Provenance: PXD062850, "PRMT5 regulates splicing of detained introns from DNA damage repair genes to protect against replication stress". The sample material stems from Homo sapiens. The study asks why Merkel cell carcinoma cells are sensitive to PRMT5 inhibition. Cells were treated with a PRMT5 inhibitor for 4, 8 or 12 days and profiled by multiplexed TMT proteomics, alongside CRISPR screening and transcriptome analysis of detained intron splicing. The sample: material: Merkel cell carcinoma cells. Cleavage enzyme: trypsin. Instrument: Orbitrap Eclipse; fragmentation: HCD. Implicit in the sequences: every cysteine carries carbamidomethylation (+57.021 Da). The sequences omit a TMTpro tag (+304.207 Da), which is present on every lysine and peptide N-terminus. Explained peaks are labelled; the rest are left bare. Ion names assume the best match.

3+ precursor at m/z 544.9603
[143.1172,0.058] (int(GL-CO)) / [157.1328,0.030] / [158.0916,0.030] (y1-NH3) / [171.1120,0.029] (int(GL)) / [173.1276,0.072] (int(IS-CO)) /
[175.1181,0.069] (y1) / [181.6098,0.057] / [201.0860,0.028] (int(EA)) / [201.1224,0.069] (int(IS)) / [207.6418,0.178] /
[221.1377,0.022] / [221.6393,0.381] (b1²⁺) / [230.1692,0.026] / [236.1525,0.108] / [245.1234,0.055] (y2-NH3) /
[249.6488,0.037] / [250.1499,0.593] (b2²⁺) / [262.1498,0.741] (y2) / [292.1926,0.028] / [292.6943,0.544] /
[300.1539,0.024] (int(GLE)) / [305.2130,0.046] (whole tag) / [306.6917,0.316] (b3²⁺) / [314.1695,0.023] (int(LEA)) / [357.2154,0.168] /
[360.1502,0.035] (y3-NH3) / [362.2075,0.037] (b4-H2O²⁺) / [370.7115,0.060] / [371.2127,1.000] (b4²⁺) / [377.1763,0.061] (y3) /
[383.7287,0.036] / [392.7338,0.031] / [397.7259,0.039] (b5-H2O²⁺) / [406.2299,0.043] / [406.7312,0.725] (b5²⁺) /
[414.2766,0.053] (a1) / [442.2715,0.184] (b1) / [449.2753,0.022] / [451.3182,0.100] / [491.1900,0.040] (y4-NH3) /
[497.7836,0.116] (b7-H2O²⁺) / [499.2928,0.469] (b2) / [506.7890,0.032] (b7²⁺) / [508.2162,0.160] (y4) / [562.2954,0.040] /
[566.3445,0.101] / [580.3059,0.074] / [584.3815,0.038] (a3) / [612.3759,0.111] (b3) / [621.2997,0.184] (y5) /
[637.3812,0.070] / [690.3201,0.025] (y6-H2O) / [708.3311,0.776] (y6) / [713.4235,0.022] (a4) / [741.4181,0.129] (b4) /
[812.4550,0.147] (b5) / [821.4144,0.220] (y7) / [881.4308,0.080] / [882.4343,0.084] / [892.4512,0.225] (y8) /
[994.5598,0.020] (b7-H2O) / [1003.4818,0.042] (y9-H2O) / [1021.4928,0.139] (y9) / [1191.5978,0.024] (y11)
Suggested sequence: HGLEAISIMDSR, near certain
Theoretical neutral mass: 1631.8626 Da | Precursor mass error: -2.1 ppm | Matched intensity: 80% | Backbone bonds with an ion: 11 of 11 | Protein match: Valine--tRNA ligase (VARS1, P26640) | Protein positions: 607-618 | Organism: Homo sapiens | Residues the ladder does not order: none